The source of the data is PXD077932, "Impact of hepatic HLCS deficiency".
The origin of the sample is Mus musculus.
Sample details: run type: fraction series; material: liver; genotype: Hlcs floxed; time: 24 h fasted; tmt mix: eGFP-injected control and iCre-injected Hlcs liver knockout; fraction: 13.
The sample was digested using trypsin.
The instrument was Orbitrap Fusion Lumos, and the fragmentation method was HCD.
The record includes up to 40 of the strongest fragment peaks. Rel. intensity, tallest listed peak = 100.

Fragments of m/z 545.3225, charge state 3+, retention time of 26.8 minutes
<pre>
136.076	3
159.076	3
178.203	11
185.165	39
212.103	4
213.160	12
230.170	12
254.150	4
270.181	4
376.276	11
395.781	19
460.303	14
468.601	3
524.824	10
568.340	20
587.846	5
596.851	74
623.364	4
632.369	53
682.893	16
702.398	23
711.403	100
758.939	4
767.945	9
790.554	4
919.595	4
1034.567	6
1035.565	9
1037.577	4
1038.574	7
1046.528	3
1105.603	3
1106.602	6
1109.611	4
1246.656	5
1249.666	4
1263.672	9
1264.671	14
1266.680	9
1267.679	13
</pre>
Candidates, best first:
1) VLGTAGSEEGK[+229.1629]K[+229.1629]: confident, 99%
Molecular formula: C65[13C]8H126N16[15N]2O23; Mass error: +0.3 ppm; Explained intensity: 78%; Cleavages seen: 10 of 11; Residues whose order the peaks leave open: G10-K11
Peak labels: 159.076: internal GT; 185.165: a2; 213.160: b2; 230.170: cleaved tag; 270.181: b3; 376.276: y1; 395.781: y3^2; 460.303: y4^2; 524.824: y5^2; 568.340: y6^2; 587.846: y7-H2O^2; 596.851: y7^2; 623.364: y8-H2O^2; 632.369: y8^2; 682.893: y9^2; 702.398: y10-H2O^2; 711.403: y10^2; 758.939: y11-H2O^2; 767.945: y11^2; 790.554: y3; 919.595: y4